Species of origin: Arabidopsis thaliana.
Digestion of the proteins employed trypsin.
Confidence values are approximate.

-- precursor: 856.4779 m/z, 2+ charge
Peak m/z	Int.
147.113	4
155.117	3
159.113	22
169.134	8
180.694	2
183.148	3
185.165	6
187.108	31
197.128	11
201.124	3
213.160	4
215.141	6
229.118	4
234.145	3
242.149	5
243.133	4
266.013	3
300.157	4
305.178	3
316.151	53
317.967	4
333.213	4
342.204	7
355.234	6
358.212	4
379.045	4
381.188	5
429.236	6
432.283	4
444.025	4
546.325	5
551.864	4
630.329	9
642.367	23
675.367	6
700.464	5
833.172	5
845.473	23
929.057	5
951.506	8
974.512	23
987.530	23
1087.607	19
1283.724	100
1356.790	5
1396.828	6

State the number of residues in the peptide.
Residue count: 16.

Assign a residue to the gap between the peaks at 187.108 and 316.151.
The spacing of 129.043 matches glutamate (E), whose residue mass is 129.043.

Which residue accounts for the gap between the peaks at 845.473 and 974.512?
The gap equals 129.039 and corresponds to glutamate (E), which has a residue mass of 129.043.

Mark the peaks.
- y1+ +K, 147.113
- y2+ +S, 234.145
- y3+ +V, 333.213
- y4+ +V, 432.283
- y5+ +N, 546.325
- y6+ +E, 675.367
- y8+ +GL, 845.473
- y9+ +E, 974.512
- y10+ +L, 1087.607
- y12+ +PV, 1283.724
- y12++, 642.367
- b2+ +SV, 187.108
- b3+ +E, 316.151
- b4+ +L, 429.236
- a2+, 159.113
- internal-PV-CO, 169.134
- internal-VL-CO, 185.165
- internal-PV, 197.128
- internal-VE-CO, 201.124
- internal-VL, 213.160
- internal-EL-CO, 215.141
- internal-VE, 229.118
- internal-EL, 243.133
- internal-LEG, 300.157
- internal-VEL, 342.204

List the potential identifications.
- SVELPVLEGLENVVSK - 99%

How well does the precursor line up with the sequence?
We calculate m/z 856.4775, so the error is +0.5 ppm.

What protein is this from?
EH domain-containing protein 2 (EHD2, B3LF48), residues 103 to 118 (not unique: other genes encoding it, 3).

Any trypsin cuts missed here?
None present.